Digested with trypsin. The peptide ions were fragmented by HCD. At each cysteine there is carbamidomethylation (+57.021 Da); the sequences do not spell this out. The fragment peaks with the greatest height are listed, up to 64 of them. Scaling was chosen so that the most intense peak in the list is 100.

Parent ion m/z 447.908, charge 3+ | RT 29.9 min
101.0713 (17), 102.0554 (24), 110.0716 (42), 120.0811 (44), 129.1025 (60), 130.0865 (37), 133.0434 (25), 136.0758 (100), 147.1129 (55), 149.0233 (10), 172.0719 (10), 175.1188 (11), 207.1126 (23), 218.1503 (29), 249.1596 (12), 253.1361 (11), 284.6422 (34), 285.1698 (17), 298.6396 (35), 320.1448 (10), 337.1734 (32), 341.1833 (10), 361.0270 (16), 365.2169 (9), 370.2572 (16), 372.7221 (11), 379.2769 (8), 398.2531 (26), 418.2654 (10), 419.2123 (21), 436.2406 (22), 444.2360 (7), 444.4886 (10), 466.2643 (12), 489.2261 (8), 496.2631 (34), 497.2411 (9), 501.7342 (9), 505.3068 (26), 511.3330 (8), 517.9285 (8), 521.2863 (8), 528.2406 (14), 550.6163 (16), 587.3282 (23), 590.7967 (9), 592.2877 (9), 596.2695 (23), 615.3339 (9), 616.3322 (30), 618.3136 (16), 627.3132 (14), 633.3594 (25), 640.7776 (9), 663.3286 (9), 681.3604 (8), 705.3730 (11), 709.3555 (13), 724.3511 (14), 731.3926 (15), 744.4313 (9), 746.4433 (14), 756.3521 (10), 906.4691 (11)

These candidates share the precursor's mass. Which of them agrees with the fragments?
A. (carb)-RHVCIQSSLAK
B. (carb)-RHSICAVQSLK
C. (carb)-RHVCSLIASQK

Candidate A: (carb)-RHVCIQSSLAK.

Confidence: near certain, 99%
Annotated peaks:
129.10	y1-H2O
147.11	y1
110.07	imm. H
130.09	y1-NH3
298.64	b4++
337.17	b2
616.33	y6-NH3
218.15	y2
505.31	y5
633.36	y6
133.04	imm. C(cam)
596.27	b4
436.24	b3
419.21	b6++
101.07	imm. Q
746.44	y7
709.36	b5
906.47	y8
320.14	b2-NH3
418.27	y4
497.24	b8-H2O++
365.22	y7-NH3++
681.36	a5